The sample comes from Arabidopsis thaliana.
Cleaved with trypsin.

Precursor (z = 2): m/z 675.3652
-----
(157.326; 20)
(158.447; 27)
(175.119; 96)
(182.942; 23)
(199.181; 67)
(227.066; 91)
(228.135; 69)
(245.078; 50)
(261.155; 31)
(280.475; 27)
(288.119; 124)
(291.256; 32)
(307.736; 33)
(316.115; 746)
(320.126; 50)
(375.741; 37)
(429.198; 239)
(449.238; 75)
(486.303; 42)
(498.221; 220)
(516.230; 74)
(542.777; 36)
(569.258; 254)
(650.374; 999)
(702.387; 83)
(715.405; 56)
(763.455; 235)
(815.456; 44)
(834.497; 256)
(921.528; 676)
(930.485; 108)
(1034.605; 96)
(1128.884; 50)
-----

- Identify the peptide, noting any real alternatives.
  (ac)-SDALSAIPAAVHR
Match confidence: high

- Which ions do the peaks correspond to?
  * 175.119 = y(1)
* 650.374 = y(6)
* 763.455 = y(7)
* 834.497 = y(8)
* 921.528 = y(9)
* 1034.605 = y(10)
* 245.078 = b(2)
* 316.115 = b(3)
* 429.198 = b(4)
* 516.230 = b(5)
* 227.066 = b(2)-H2O
* 498.221 = b(5)-H2O
* 569.258 = b(6)-H2O
* 288.119 = a(3)

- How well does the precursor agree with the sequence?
  The calculated m/z is 675.3622, so the error is +4.4 ppm.

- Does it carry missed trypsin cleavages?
  No missed sites.

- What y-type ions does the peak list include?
  y1, y6, y7, y8, y9 and y10.